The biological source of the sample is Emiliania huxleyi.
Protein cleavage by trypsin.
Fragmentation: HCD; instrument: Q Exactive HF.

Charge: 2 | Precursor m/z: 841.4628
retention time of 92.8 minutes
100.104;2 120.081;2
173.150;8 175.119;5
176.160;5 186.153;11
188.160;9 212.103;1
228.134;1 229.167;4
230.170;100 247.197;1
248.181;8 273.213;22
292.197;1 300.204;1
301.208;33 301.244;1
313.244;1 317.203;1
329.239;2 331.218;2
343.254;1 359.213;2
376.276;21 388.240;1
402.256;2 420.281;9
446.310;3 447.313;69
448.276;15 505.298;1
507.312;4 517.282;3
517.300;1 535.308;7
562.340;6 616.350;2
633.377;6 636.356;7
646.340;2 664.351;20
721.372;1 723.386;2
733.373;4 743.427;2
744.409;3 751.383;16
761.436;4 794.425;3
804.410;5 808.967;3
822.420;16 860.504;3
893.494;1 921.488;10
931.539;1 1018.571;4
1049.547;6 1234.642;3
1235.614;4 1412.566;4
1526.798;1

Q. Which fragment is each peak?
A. y1 +K(+229.16) (376.276), y2 +A (447.313), y3 +D (562.340), y4 +A (633.377), y5 +Q (761.436), y6 +V (860.504), y7 +A (931.539), y8 +S (1018.571), y10 +SE (1234.642), b1 +(+229.16)-A (301.208), b2 +F (448.276), b3 +S (535.308), b4 +E (664.351), b5 +S (751.383), b6 +A (822.420), b7 +V (921.488), b8 +Q (1049.547), b10 +AD (1235.614), y4-NH3 (616.350), y5-H2O (743.427), y5-NH3 (744.409), b3-H2O (517.300), b4-H2O (646.340), b5-H2O (733.373), b6-H2O (804.410), a1 (273.213), a2 (420.281), a3 (507.312), a4 (636.356), a5 (723.386), a6 (794.425), a7 (893.494), VQ internal (228.134), immonium F (120.081), intact tag (230.170)

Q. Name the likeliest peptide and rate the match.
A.
#1 (+229.16)-AFSESAVQADAK(+229.16) - almost certain

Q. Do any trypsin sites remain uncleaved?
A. Count: 0.

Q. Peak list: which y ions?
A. y1, y2, y3, y4, y5, y6, y7, y8 and y10.